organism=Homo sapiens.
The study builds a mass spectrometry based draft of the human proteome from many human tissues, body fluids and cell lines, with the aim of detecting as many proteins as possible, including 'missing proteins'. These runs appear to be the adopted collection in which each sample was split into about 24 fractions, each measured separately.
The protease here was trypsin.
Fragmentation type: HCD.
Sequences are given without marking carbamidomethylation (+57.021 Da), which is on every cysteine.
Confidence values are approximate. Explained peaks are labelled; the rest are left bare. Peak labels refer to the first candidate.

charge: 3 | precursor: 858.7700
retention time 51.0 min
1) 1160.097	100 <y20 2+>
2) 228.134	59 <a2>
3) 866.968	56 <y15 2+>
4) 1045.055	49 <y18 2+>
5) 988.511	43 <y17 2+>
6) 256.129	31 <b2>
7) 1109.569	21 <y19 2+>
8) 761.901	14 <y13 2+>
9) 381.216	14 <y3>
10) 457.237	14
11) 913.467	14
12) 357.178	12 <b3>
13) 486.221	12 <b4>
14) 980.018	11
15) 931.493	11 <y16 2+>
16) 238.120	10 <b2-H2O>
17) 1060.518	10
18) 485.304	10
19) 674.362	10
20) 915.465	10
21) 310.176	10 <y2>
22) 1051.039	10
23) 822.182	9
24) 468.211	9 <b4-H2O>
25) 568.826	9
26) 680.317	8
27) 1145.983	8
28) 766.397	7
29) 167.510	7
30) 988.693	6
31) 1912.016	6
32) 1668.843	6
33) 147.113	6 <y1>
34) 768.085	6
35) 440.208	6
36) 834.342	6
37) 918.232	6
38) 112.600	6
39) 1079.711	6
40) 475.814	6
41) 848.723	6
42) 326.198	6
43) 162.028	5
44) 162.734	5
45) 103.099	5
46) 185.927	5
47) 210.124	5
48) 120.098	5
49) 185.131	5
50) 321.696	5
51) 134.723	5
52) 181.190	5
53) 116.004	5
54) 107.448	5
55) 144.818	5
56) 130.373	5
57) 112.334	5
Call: (+42.01)-NVTELNEPLSNEERNLLSVAYK (90%)
Mods: acetylation on the N-terminus | Chemical formula: C111H180N30O40 | Monoisotopic mass: 2573.2973 Da | Backbone bonds with an ion: 10 of 21 | Protein match: 14-3-3 protein gamma (YWHAG, P61981) | Species: Homo sapiens | Observed mass: 2573.288 Da